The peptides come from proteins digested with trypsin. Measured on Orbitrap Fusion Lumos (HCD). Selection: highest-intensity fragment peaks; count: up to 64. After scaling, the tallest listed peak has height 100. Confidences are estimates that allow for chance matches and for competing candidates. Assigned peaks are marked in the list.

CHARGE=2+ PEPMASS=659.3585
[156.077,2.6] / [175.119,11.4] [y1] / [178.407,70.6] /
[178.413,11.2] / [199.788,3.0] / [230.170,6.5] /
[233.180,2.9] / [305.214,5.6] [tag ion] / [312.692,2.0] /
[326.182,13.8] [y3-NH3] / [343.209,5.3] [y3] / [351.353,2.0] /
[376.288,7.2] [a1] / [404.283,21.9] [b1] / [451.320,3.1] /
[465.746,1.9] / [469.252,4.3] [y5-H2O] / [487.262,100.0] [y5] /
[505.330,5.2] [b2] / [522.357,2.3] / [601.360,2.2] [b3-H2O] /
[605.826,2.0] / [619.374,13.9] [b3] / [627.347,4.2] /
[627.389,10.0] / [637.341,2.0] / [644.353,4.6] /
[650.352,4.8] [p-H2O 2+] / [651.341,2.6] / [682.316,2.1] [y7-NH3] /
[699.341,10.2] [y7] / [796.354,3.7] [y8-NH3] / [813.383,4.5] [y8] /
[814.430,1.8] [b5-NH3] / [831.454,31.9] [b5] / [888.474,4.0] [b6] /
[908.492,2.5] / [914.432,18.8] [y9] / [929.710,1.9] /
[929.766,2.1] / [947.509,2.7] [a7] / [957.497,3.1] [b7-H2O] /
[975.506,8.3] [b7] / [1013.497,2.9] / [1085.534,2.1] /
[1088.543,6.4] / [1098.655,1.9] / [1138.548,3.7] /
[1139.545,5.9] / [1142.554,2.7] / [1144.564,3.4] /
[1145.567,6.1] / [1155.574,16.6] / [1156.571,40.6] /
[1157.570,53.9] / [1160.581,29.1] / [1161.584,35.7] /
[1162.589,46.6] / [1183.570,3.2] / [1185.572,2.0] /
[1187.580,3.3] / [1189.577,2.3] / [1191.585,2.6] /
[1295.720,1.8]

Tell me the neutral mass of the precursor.
1316.702 Da. Working: subtract the proton mass 1.00728 from the m/z, then multiply by 2.

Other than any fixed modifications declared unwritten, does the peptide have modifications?
Yes. Modification entry: a TMTpro tag on the N-terminus.

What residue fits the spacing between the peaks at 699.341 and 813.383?
The separation is 114.042, consistent with asparagine (N) at residue mass 114.043.

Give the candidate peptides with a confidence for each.
* (tmtpro)-VTNPDGSPAR	0.99

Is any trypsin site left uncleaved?
None.

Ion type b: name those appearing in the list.
b1, b2, b3, b5, b6 and b7.

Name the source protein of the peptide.
Complement C3 (C3, Q2UVX4, Bos taurus), residues 375 to 384.

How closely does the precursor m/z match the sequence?
The calculated m/z is 659.3577, so the error is +1.2 ppm.